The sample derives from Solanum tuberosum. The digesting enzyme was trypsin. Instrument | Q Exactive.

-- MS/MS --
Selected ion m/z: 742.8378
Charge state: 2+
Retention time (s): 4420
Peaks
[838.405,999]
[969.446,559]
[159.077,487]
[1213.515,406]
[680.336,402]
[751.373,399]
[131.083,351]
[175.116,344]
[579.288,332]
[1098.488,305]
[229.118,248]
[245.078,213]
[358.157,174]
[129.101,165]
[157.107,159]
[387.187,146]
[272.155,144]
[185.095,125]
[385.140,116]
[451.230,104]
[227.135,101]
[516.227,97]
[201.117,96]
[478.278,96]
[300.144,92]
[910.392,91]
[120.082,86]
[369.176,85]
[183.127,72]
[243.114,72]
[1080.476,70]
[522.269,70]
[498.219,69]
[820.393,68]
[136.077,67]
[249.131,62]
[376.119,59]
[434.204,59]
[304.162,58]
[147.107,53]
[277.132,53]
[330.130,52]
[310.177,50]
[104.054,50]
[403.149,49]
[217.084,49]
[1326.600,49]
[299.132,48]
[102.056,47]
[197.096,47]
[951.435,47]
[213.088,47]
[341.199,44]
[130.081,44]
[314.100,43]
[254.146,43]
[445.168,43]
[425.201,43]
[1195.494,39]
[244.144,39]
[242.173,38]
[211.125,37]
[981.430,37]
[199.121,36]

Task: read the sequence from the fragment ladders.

The precursor's neutral mass is 1483.661 Da, given m/z 742.8378 and charge 2+.

y ladder, read from the C-terminal end, beginning with water plus a proton (19.018):
y1 175.116: +156.098 = R
y2 304.162: +129.046 = E
y3 451.230: +147.068 = F
y4 522.269: +71.039 = A
y5 579.288: +57.019 = G
y6 680.336: +101.048 = T
y7 751.373: +71.037 = A
y8 838.405: +87.032 = S
y9 969.446: +131.041 = M
y10 1098.488: +129.042 = E
y11 1213.515: +115.027 = D
y12 1326.600: +113.085 = L/I
Taking the last y ion from MH+ leaves 158.07 = a gap consistent with A + S, or G + T

b series (read from the N-terminus; start 1.007, a proton):
b2 159.077: +158.070 = a gap consistent with A + S, or G + T
b4 387.187: +228.110 = a gap consistent with D + L/I, or E + V, or M + P
b5 516.227: +129.040 = E

Together the steps give [gap 158.070]LDEMSATGAFER, with each open stretch written as its mass. Any L could be I.

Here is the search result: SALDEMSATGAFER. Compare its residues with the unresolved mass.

The gap of 158.070 is SA, calculated 158.069.
The whole peptide comes to 1483.661 Da, against 1483.661 measured.

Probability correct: 0.99
Peak identities: y1 +R 175.116; y2 +E 304.162; y3 +F 451.230; y4 +A 522.269; y5 +G 579.288; y6 +T 680.336; y7 +A 751.373; y8 +S 838.405; y9 +M 969.446; y10 +E 1098.488; y11 +D 1213.515; y12 +L 1326.600; b2 +SA 159.077; b4 +LD 387.187; b5 +E 516.227; y1-H2O 157.107; y3-NH3 434.204; y8-H2O 820.393; y9-H2O 951.435; y10-H2O 1080.476; y11-H2O 1195.494; b4-H2O 369.176; b5-H2O 498.219; a2 131.083; DE-CO internal 217.084; LD internal 229.118; DE internal 245.078; DEM internal 376.119; imm E 102.056; imm M 104.054; imm F 120.082